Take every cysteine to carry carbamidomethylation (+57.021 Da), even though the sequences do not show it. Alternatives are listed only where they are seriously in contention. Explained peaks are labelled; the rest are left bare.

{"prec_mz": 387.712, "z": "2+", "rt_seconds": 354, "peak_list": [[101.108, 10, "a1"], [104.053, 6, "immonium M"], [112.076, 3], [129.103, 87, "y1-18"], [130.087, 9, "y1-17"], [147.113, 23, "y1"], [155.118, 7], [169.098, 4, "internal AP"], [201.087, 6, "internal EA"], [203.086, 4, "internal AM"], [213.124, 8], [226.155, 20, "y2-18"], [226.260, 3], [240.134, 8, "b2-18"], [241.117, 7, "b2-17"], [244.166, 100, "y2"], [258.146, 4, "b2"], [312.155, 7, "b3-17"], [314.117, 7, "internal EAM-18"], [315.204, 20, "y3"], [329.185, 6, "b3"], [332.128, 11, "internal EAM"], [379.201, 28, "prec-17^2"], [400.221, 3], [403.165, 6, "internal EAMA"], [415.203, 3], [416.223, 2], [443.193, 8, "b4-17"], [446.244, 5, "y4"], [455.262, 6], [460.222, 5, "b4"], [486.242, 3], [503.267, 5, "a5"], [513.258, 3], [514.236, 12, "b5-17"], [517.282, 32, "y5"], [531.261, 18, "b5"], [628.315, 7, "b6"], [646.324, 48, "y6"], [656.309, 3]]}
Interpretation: KEAMAPK, probability 0.99
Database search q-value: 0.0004; Measured neutral mass: 773.409 Da; Peptide ends: one end was not made by the enzyme; Stretches of unproven order: none

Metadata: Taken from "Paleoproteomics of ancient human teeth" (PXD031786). Sample source (organism): Homo sapiens. Protease used: trypsin. What were the spectra measured on? Orbitrap Exploris 480.